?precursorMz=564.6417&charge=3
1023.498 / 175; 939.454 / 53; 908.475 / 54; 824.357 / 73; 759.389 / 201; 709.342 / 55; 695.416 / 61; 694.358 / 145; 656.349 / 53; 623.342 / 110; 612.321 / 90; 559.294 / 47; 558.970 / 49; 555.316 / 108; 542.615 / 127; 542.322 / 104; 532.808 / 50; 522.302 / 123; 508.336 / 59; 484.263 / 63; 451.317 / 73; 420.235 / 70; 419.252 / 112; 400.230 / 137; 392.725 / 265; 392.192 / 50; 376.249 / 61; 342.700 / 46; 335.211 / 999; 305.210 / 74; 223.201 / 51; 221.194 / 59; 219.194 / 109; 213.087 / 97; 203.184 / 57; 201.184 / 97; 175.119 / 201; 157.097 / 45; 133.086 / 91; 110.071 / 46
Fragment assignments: 175.12 (y1), 400.23 (y4), 335.21 (y6^2), 392.73 (y7^2), 419.25 (b1), 623.34 (b3), 908.48 (b6), 1023.50 (b7), 939.45 (y9-NH3), 558.97 (precursor-NH3^3), 305.21 (whole tag)
Peptide call: (+304.21)-NFGIGN(+0.98)DIRPAGR
Estimated probability: 0.99
PTMs: an iTRAQ 8-plex tag on the N-terminus and deamidation on N6
Elemental formula: C66[13C]7H118N23[15N]O22
Theoretical neutral mass: 1690.9058 Da
Mass error: -1.5 ppm
Bonds covered: 6 of 12
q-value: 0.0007
Order not fixed by the main ion series: F2-G3, I4-N6, I8-R9, P10-G12

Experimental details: The biological material was derived from Phaeodactylum tricornutum. Experimental condition: material: cells. Proteolytic enzyme: trypsin. Acquisition was done on LTQ Orbitrap Velos.